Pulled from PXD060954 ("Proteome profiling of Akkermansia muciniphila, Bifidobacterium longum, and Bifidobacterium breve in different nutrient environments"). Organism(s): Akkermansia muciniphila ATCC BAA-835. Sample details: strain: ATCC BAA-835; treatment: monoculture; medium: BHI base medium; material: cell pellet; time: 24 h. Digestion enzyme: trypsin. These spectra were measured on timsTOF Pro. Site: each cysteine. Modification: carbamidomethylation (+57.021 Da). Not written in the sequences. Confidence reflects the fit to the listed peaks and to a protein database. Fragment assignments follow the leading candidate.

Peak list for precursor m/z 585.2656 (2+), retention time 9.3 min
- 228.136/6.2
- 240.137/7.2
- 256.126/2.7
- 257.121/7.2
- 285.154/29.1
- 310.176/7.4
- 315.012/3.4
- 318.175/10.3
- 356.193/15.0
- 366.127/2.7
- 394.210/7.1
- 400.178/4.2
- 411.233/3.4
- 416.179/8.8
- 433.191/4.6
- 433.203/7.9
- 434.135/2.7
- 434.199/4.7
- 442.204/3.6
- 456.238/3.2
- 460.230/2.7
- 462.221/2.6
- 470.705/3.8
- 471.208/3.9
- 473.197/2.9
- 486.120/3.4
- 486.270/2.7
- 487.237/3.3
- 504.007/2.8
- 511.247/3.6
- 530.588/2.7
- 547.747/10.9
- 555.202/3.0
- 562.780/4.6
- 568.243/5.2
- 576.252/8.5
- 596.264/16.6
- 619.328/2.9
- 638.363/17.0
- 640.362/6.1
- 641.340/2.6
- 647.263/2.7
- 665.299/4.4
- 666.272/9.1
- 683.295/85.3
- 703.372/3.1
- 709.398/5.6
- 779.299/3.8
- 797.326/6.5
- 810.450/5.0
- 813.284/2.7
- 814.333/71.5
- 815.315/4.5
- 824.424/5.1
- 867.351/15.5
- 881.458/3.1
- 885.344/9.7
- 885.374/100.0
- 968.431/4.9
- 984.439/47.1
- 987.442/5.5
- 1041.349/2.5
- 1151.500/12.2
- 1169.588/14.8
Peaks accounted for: 885.37 (y8), 683.30 (y6), 814.33 (y7), 984.44 (y9), 285.15 (b3), 596.26 (y5), 356.19 (b4), 547.75 (y10-H2O^2), 318.18 (y3), 666.27 (y6-NH3), 416.18 (y4-NH3), 576.25 (parent-H2O^2), 433.20 (y4), 487.24 (b5), 366.13 (internal-SYD)
Matches: {"GQVAMSYDNGK": 0.99}
Modifications: none | Calculated monoisotopic mass: 1168.5183 Da | Mass error: -1.4 ppm | Matched intensity: 63% | Backbone bonds with an ion: 7 of 10 | Protein match: exo-alpha-sialidase (Amuc_0625, B2UPI5) | Location: 341-351 | Order not shown by the fragments: G1-Q2, N9-K11